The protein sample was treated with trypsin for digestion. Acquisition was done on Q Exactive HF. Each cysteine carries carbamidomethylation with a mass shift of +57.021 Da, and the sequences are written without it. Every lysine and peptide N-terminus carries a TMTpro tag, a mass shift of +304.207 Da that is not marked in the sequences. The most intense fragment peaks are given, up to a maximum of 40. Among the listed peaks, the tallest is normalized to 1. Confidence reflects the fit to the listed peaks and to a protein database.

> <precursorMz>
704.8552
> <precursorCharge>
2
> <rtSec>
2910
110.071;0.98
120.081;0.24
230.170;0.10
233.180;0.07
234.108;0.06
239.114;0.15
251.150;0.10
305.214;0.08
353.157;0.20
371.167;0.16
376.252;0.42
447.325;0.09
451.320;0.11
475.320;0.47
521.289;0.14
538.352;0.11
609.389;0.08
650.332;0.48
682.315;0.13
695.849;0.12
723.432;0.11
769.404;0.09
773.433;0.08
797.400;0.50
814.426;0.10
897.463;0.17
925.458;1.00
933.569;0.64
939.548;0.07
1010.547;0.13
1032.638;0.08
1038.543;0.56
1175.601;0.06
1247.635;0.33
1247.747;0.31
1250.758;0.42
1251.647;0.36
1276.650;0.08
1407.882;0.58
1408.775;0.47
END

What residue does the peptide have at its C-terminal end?
The residue is asparagine (N).

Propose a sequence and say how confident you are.
TDEFQLHTN (secure)

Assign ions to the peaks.
  925.46 b5
  110.07 H immonium
  1038.54 b6
  797.40 b4
  650.33 b3
  120.08 F immonium
  353.16 y3-H2O
  897.46 a5
  371.17 y3
  239.11 internal HT
  521.29 b2
  1010.55 a6
  695.85 p-H2O++
  251.15 internal LH
  769.40 a4
  305.21 cleaved tag
  1276.65 b8
  1175.60 b7
  234.11 y2

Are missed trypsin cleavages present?
It has none.